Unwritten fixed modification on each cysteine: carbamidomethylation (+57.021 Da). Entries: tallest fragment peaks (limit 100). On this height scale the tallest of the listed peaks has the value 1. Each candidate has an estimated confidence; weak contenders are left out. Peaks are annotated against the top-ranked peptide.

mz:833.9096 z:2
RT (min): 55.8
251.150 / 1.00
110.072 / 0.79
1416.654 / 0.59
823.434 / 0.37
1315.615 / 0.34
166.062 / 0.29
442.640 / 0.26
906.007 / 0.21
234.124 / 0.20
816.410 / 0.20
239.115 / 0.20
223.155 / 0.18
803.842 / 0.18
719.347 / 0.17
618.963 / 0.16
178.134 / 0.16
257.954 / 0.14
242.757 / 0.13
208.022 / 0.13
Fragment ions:
251.150	b2
110.072	immonium H
1416.654	y12
823.434	y7
1315.615	y11
239.115	internal HT
223.155	a2
Shortlist:
1. LHTFETDFASELTR 60%

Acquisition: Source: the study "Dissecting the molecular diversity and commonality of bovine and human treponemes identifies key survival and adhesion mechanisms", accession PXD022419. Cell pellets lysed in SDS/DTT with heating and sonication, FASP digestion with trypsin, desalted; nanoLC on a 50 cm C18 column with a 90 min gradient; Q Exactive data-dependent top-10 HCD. Experimental condition: material: cell pellet. The peptides result from digestion with trypsin. The measurements were made on Q Exactive.